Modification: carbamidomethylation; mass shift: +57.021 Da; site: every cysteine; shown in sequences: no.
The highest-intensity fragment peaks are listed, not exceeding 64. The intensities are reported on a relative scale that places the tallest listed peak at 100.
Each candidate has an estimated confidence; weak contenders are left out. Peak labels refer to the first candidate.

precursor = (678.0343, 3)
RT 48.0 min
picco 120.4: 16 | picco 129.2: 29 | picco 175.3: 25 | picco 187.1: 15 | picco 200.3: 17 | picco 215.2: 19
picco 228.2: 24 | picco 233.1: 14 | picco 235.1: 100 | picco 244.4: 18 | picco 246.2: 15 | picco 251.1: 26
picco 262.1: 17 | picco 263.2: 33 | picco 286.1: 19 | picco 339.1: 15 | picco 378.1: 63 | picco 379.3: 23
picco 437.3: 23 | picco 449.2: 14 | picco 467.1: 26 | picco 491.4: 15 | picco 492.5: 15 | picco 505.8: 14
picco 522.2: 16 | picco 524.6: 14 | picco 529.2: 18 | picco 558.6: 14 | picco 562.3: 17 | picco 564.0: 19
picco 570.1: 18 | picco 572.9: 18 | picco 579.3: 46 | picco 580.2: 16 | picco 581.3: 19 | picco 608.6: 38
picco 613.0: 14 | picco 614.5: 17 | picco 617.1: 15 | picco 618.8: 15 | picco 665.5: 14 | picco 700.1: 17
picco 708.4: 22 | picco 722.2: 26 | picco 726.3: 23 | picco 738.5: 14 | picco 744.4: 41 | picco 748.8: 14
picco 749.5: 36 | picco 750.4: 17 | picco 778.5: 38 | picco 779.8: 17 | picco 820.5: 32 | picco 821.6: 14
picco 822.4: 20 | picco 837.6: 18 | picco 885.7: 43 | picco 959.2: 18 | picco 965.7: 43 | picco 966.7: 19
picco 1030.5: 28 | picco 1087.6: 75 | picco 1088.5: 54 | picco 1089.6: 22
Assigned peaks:
* 235.1 = a2
* 1087.6 = y10
* 378.1 = b3
* 1088.5 = y10 isotope
* 579.3 = y4
* 885.7 = y16(2+)
* 608.6 = y11(2+)
* 778.5 = y14(2+)
* 749.5 = y6
* 263.2 = b2
* 820.5 = y7
* 1030.5 = y9
* 722.2 = y13(2+)
* 175.3 = y1
* 379.3 = b3 isotope
* 959.2 = y17(2+)
* 750.4 = y6 isotope
* 562.3 = y4-NH3 or a5
* 580.2 = y4 isotope
* 821.6 = y7 isotope
* 449.2 = a4
Shortlist:
1. DFDVLNLKGPLAGIEFQR 99%
Modifications: none
Chemical formula: C93H146N24O27
Theoretical neutral mass: 2031.0789 Da
Cleavages seen: 12 of 17
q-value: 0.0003

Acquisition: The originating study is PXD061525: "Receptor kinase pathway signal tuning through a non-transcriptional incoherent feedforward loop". Source organism: Arabidopsis thaliana. Anti-GFP immunoprecipitation of MAKR5-GFP, SDS-PAGE, in-gel trypsin digestion (5 lane slices for shotgun, or MAKR5 band for phospho analysis); nano-LC C18 on an Orbitrap Fusion, DDA top speed, HCD, ion-trap MS2. Experimental condition: treatment: CLE45 peptide; material: seedlings; dose: 20 nM; time: 2 h treatment; extract: anti-GFP immunoprecipitate, MAKR5 gel band 60-100 kDa. Proteolysis was carried out with trypsin. MS used: Orbitrap Fusion. Fragment m/z values are accurate only to about 0.5.